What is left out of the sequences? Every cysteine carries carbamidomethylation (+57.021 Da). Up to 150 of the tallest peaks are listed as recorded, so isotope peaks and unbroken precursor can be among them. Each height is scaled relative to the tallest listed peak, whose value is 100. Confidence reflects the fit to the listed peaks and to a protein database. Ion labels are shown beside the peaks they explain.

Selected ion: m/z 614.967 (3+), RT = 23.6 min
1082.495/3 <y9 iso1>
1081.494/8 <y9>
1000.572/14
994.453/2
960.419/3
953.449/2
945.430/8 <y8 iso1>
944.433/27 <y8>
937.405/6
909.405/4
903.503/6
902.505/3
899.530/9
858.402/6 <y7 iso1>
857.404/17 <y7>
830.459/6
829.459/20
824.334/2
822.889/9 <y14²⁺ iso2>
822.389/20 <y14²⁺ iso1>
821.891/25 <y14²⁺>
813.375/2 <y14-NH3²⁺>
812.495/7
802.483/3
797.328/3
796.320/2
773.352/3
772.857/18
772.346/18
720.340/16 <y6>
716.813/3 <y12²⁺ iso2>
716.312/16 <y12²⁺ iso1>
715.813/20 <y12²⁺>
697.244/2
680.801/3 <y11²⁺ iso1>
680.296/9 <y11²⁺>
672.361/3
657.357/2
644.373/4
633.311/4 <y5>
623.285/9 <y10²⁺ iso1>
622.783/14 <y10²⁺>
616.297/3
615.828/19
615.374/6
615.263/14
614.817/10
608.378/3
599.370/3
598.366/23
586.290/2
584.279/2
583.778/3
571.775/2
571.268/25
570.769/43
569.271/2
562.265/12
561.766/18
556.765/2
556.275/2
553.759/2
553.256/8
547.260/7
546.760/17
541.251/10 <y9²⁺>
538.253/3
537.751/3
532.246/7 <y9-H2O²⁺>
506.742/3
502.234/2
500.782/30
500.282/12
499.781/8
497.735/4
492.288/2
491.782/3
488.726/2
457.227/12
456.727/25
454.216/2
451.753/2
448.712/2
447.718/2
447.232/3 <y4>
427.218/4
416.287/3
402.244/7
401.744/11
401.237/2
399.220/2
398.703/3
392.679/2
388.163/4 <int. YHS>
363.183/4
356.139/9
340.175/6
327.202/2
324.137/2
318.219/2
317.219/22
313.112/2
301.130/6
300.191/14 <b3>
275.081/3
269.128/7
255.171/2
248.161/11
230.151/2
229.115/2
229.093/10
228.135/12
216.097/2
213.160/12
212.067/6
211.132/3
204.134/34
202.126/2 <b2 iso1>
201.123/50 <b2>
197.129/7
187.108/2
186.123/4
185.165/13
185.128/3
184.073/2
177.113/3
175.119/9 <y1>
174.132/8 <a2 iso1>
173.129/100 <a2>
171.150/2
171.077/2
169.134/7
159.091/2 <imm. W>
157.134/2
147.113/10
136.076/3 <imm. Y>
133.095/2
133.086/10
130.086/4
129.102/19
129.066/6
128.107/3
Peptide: TVVLADYHSHSWANSR (very high, 99%)
Monoisotopic mass: 1841.8809 Da | Explained intensity: 35% | Backbone bonds with an ion: 12 of 15 | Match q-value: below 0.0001 | Source protein: Lipoprotein (MXAN_7005, Q1CWV5) | Position in protein: 131-146 | Organism: Myxococcus xanthus | Neutral mass: 1841.879 Da

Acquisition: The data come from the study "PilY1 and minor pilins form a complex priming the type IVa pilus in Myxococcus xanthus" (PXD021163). Sample from Myxococcus xanthus DK 1622. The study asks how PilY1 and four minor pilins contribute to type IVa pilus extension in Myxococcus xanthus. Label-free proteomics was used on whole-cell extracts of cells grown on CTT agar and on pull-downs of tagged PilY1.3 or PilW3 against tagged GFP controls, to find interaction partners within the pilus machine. Recorded for this sample: strain: DK1622 derivative. Proteolysis: trypsin. Note that the instrument was Q Exactive.